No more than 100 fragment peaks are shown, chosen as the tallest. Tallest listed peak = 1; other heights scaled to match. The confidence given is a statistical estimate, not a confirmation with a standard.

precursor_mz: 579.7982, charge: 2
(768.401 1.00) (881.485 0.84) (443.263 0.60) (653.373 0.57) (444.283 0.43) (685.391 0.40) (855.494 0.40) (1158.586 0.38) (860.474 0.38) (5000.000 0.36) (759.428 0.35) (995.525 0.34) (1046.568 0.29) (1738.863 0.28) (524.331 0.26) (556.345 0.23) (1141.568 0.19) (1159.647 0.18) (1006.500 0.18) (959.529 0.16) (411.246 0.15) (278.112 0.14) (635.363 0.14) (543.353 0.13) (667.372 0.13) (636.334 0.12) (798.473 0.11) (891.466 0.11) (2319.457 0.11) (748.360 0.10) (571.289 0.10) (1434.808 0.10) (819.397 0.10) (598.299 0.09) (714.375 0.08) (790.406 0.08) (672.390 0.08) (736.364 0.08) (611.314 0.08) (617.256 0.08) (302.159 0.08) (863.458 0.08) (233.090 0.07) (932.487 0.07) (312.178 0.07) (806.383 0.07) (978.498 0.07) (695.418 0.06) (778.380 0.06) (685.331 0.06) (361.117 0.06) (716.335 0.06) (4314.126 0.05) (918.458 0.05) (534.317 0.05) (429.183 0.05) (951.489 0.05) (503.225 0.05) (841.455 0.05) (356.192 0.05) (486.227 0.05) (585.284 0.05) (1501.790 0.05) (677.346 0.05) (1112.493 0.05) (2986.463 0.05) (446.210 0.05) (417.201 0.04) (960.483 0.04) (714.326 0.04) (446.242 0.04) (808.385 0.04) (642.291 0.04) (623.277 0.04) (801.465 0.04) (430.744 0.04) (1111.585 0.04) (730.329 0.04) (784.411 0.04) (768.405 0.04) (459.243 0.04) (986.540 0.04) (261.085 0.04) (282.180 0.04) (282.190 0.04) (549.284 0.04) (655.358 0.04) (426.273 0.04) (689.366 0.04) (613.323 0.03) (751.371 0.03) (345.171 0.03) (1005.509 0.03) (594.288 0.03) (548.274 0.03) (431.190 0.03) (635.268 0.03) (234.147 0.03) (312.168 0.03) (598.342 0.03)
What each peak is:
312.178,y2 +HR
411.246,y3 +V
524.331,y4 +L
653.373,y5 +E
768.401,y6 +D
881.485,y7 +L
995.525,y8 +N
278.112,b2 +YN
635.268,b5 +LDE
635.363,y5-H2O
751.371,y6-NH3
978.498,y8-NH3
261.085,b2-NH3
617.256,b5-H2O
571.289,p-NH3++
1158.586,p
Proposed peptide: YNLDELVHR
Certainty: 99%
Next best: none found
Mods: none
Elemental formula: C51H79N15O16
Residues whose order the peaks leave open: H8-R9
Probably mixed in: ISVTSEVPLSK (2+, m/z 580.33): y2 234.147, y4 444.283, y5 543.353, y6 672.390, y7 759.428, y8 860.474, y10 1046.568

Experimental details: The specimen is from Adineta vaga. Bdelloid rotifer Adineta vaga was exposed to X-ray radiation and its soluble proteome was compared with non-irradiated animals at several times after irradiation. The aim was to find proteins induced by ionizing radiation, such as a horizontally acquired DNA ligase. The proteins were cleaved with trypsin. Note that the instrument was timsTOF Pro.